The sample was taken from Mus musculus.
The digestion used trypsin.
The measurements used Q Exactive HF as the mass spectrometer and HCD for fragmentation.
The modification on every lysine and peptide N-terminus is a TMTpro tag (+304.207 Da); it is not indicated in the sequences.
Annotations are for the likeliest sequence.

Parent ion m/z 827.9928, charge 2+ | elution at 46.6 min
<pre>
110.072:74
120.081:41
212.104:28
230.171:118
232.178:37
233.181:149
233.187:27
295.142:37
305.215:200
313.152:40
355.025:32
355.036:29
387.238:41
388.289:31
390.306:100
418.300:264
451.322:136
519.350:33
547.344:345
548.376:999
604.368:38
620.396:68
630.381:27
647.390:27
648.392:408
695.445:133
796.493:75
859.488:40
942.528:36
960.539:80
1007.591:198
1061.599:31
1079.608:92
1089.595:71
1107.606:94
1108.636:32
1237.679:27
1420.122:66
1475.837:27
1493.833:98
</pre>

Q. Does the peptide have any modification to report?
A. No, nothing to report.

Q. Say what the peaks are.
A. Imm-F at 120.081; internal-PN at 212.104; internal-TPN-H2O at 295.142; cleaved tag at 305.215; internal-TPN at 313.152; a1 at 390.306; b1 at 418.300; y1 at 451.322; a2 at 519.350; b2 at 547.344; y2 at 548.376; a3 at 620.396; b3-H2O at 630.381; b3 at 648.392; y3 at 695.445; y4 at 796.493; b5 at 859.488; b6-H2O at 942.528; b6 at 960.539; y6 at 1007.591; a7 at 1079.608; b7-H2O at 1089.595; b7 at 1107.606; y7 at 1108.636; y8 at 1237.679

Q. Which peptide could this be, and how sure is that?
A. LETPNTFPK (near certain, 99%)

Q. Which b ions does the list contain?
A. b1, b2, b3, b5, b6 and b7.

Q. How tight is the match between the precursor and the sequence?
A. Calc. m/z 827.9866, error +7.5 ppm.

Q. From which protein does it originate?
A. Nucleolar and coiled-body phosphoprotein 1 (Nolc1, E9Q5C9), residues 608 to 616.